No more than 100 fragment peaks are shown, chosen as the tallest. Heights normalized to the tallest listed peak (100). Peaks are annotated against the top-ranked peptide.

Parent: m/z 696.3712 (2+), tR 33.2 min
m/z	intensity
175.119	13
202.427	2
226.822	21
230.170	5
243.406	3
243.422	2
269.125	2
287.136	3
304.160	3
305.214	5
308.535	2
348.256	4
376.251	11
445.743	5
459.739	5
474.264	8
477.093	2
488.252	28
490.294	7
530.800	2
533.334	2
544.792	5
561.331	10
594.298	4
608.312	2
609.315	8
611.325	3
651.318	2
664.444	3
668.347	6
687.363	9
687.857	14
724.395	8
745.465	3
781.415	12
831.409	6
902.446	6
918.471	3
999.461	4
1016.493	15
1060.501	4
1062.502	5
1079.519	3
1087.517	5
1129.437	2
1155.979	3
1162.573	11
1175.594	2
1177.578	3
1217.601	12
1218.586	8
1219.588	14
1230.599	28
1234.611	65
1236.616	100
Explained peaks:
175.12 → y(1)+
287.14 → y(2)-NH3+
304.16 → y(2)+
305.21 → tag ion
348.26 → a(1)+
376.25 → b(1)+
459.74 → b(6)++
474.26 → y(4)+
488.25 → b(7)++
490.29 → b(2)+
533.33 → a(3)+
544.79 → b(8)++
561.33 → b(3)+
594.30 → y(5)-NH3+
609.32 → b(9)++
611.33 → y(5)+
651.32 → y(6)-NH3+
668.35 → y(6)+
687.36 → p-H2O++
687.86 → p-NH3++
724.40 → b(4)+
781.42 → b(5)+
831.41 → y(7)+
902.45 → y(8)+
918.47 → b(6)+
999.46 → y(9)-NH3+
1016.49 → y(9)+
Peptide: (+304.21)-ANAYGHGIER 99%
Modifications: a TMTpro tag on the N-terminus
Calculated monoisotopic mass: 1390.7278 Da
Error: +0.0 ppm
Explained intensity: 39%
Bond coverage: 9 of 9
Observed mass: 1390.728 Da
Order not fixed by the main ion series: none

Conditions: Digestion was done with trypsin. The instrument used was Orbitrap Fusion Lumos.